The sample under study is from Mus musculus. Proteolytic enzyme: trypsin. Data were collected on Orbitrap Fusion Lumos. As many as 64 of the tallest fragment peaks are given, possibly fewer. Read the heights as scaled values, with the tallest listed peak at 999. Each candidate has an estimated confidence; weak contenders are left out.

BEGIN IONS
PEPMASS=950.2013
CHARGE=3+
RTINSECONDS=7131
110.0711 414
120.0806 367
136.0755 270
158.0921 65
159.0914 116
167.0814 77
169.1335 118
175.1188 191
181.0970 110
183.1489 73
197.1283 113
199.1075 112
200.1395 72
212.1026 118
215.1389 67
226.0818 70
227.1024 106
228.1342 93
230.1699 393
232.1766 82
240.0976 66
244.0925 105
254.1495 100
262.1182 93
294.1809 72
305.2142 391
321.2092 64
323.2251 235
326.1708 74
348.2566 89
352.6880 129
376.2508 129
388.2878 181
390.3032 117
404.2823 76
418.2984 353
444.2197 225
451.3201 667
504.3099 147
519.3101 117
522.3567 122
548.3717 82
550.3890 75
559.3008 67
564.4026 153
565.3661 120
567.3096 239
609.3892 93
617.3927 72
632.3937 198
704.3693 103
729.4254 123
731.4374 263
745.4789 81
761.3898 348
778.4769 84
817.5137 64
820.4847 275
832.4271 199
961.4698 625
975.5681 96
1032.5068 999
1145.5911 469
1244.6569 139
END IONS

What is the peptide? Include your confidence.
(tmtpro)-FDHGAEAIVPTLFNLVPNSAK(tmtpro) - 99%

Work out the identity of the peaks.
451.32 y1 +K(tmtpro), 522.36 y2 +A, 609.39 y3 +S, 820.48 y5 +PN, 567.31 b2 +(tmtpro)-FD, 704.37 b3 +H, 352.69 b3^2, 761.39 b4 +G, 832.43 b5 +A, 961.47 b6 +E, 1032.51 b7 +A, 1145.59 b8 +I, 1244.66 b9 +V, 169.13 internal VP-28, 181.10 internal PT-18, 197.13 internal VP, 199.11 internal PT, 200.14 internal NL-28, 212.10 internal PN, 215.14 internal TL, 228.13 internal NL, 262.12 internal FN, 110.07 immonium H, 120.08 immonium F, 305.21 tag ion

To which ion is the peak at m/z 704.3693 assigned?
The peak at m/z 704.3693 is the ion b3, which here means the first 3 residues (FDH), charge 1+.

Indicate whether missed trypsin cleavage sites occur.
None present.

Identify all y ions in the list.
y1, y2, y3 and y5.

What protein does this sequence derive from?
CLIP-associating protein 2 (Clasp2, Q8BRT1), residues 177 to 197.